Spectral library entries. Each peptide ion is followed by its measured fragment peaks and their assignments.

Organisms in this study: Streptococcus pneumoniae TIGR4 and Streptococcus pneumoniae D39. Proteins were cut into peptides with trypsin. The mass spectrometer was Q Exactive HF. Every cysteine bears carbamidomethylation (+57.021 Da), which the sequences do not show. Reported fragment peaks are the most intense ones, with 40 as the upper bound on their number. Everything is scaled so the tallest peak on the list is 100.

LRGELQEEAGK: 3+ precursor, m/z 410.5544
86.0969 100 immonium L/I
101.0706 15 immonium Q
102.0555 22 immonium E
120.6551 10
129.1027 42 y1-H2O
147.1133 21 y1
173.1294 16
186.1237 16 y2-H2O
204.1339 42 y2
215.1378 14
222.0721 15
241.0812 21
253.1641 18 b2-NH3
262.1689 12
271.1772 30
275.1728 39 y3
295.0094 29
327.0772 21
369.1259 12
386.2048 13 y4-H2O
404.2152 17 y4
428.2560 34
456.2545 98 b4
459.2939 13
515.2375 16 y5-H2O
533.2621 26 y5
541.3448 17 a5
542.8530 11
569.3466 30 b5
586.3649 17
644.2885 21 y6-NH3
686.3898 17
Est. probability: 99%

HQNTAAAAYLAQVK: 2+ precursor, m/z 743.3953
110.0720 100 immonium H
120.0828 15
129.1029 48 y1-H2O
136.0765 48 immonium Y
143.1184 48
147.1133 42 y1
150.4129 13
155.0936 42
171.1131 47
175.1189 45
183.0769 16
198.2603 14
200.1041 19 internal-AQ
215.1402 23
221.7552 17
246.1807 25 y2
248.1145 17 b2-H2O
249.0966 32 b2-NH3
266.1256 46 b2
284.1964 15
313.1849 16 internal-LAQ
347.6628 18 b7++
356.2321 15
357.2182 25 y3-NH3
383.1838 21 b8++
445.2753 25 y4
537.2814 19
569.3768 81
569.8199 16
601.8272 15 y12-H2O++
626.3427 17
754.4978 83
755.4850 28
765.3591 42 b8
869.5244 55
870.5139 18
928.4270 44 b9
1009.5807 20
1073.5304 19
1220.6685 17 y12
Est. probability: 99%

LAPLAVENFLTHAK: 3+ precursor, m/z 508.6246
110.0722 19 immonium H
120.0812 73 immonium F
143.1180 23
147.1126 14 y1
157.1337 76 a2
183.1491 100 internal-PL-CO
185.1276 38 b2
209.1030 18 internal-HA
211.1446 62 internal-PL
218.1510 20 y2
221.2833 31
239.1129 18 internal-TH
282.1813 61 b3
350.1126 14
355.2068 34 y3
381.2511 15
456.2532 58 y4
569.3317 44 y5
716.3973 17 y6
959.4825 28 y8
1129.5780 24 y10
Est. probability: 99%